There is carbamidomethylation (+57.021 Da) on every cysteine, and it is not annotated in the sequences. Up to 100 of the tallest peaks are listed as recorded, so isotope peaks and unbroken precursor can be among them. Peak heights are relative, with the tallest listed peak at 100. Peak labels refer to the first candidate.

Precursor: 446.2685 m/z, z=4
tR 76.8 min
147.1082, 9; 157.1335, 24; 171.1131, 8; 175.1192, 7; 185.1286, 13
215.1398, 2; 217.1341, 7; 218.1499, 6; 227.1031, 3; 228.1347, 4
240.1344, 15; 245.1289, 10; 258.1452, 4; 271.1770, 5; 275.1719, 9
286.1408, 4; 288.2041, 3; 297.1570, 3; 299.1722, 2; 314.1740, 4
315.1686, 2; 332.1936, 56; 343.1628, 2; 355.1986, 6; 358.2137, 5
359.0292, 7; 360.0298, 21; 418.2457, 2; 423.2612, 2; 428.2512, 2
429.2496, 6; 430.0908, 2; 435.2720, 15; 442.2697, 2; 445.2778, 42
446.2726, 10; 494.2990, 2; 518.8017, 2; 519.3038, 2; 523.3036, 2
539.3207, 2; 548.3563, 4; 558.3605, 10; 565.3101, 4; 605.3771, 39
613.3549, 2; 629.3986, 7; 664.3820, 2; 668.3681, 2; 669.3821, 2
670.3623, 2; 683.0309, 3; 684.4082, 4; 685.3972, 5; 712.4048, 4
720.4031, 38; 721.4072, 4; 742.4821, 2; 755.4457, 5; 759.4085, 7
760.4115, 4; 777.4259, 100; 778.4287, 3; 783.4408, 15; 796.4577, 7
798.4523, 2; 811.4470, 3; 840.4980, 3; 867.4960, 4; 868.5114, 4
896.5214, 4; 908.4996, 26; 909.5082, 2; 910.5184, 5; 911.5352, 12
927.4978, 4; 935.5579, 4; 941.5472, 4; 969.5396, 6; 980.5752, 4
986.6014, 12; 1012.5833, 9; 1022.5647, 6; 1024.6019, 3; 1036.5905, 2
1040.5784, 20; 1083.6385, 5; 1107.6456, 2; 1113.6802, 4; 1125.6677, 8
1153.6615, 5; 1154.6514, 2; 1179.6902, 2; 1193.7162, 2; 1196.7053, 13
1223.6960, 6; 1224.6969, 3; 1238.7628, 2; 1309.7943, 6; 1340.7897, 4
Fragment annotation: a2 at 157.1335; b2 at 185.1286; y2 at 218.1499; LGG internal at 228.1347; y3-NH3 at 258.1452; y3 at 275.1719; LGGA internal at 299.1722; b3 at 314.1740; y4-NH3 at 315.1686; y4 at 332.1936; EKP internal at 355.1986; PFL internal at 358.2137; y5-NH3 at 428.2512; PFLA internal at 429.2496; b4 at 442.2697; FLAI internal at 445.2778; p(4+) at 446.2726; b5 at 539.3207; y6 at 558.3605; y7 at 629.3986; b6 at 668.3681; PEKPFL internal at 712.4048; y8 at 742.4821; b7 at 796.4577; y10 at 986.6014; a9 at 1012.5833; b9-H2O at 1022.5647; b9 at 1040.5784; a10 at 1125.6677; b10 at 1153.6615; y13 at 1340.7897
Peptide: ALEKPEKPFLAILGGAK
Estimated confidence: almost certain, 99%
Modifications: none
Formula: C84H140N20O22
Monoisotopic mass: 1781.0451 Da
Explained intensity: 36%
Backbone bonds with an ion: 12 of 16
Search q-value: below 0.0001
Source protein: Phosphoglycerate kinase (g.25710, A0A1B6FQ82)
Another precursor seems to contribute: LGDGLFLR [z=2] - b2 at 171.1131; y1 at 175.1192; b3 at 286.1408; y2 at 288.2041; b4 at 343.1628; y3 at 435.2720; y4 at 548.3563; y5 at 605.3771; y6 at 720.4031; y7 at 777.4259

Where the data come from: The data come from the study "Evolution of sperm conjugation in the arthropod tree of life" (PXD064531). Recorded for this sample: organism: Cuerna striata; material: spermatostyles (pooled from several males); extract: SDS-PAGE gel slice, in-gel tryptic digest; fraction: gel slice 3. Digestion: trypsin. Analysis was carried out on Orbitrap Fusion Lumos.